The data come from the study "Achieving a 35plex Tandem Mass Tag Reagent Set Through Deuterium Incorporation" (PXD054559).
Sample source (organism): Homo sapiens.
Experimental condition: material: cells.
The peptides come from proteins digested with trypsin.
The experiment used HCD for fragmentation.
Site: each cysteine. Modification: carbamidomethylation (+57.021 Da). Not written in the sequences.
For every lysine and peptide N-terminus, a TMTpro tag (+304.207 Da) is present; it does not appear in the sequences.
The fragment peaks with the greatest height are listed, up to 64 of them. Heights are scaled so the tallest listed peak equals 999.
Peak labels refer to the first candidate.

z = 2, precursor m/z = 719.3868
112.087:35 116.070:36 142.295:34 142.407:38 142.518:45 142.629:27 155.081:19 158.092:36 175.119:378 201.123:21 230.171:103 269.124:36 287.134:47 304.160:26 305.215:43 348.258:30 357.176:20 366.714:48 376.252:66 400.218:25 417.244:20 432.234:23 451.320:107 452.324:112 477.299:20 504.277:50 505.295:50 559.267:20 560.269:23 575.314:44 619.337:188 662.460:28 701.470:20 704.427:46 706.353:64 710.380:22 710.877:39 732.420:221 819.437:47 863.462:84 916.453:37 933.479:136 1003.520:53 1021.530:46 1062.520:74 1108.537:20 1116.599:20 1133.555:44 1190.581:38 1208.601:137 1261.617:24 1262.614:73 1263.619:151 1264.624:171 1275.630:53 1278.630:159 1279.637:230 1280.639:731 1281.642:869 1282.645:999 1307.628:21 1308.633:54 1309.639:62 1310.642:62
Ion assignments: imm. R-NH3 (112.09), y1-NH3 (158.09), y1 (175.12), y2-NH3 (287.13), y2 (304.16), cleaved tag (305.22), a1 (348.26), int. ENI (357.18), b1 (376.25), y3-NH3 (400.22), y3 (417.24), a2 (477.30), y4 (504.28), b2 (505.30), y5 (575.31), b3 (619.34), a4 (704.43), y6 (706.35), precursor-H2O^2+ (710.38), precursor-NH3^2+ (710.88), b4 (732.42), y7 (819.44), b5 (863.46), y8-NH3 (916.45), y8 (933.48), b7-H2O (1003.52), b7 (1021.53), y9 (1062.52), b8-H2O (1116.60)
Call: AENIMASLER
Confidence in the match: 99%
Mods: only the fixed ones
Elemental formula: C54[13C]7H105N15[15N]2O20S
Theoretical neutral mass: 1436.7618 Da
Intensity explained: 30%
Backbone bonds with an ion: 9 of 9
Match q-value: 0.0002
Species: Homo sapiens
Observed mass: 1436.759 Da
Order not shown by the fragments: none